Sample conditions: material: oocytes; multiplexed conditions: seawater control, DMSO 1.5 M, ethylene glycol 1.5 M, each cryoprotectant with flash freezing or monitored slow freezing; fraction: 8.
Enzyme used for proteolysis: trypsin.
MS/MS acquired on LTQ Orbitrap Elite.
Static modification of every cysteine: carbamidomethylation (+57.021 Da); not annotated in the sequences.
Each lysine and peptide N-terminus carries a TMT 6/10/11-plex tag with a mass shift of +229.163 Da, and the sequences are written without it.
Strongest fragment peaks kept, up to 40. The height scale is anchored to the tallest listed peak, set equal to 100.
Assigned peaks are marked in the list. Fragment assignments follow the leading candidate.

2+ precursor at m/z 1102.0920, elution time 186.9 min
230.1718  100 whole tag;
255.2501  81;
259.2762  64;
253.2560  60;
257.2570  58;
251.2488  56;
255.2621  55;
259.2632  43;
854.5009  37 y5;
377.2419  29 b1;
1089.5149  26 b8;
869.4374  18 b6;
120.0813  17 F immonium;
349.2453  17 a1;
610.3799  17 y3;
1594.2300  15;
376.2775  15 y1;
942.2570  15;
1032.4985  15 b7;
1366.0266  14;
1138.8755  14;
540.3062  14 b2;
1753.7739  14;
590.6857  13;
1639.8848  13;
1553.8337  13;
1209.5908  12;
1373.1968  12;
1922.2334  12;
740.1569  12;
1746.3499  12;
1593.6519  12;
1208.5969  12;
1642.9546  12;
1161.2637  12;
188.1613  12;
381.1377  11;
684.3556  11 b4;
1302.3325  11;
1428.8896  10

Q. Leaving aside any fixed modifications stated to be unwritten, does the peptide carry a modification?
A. Negative.

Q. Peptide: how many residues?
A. The peptide is 15 residues long.

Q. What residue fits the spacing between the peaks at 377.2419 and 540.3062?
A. The observed gap, 163.0643, agrees with the residue mass of tyrosine (Y), 163.0633.

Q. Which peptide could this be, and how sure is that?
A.
1) FYSGQGYGFIPFSFK | almost certain, 99%

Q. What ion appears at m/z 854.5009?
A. m/z 854.5009 is y5: the last 5 residues (PFSFK), charge 1+.

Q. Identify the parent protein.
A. V-type proton ATPase subunit a (MGAL_10B027985, A0A8B6DAR5), residues 862 to 876.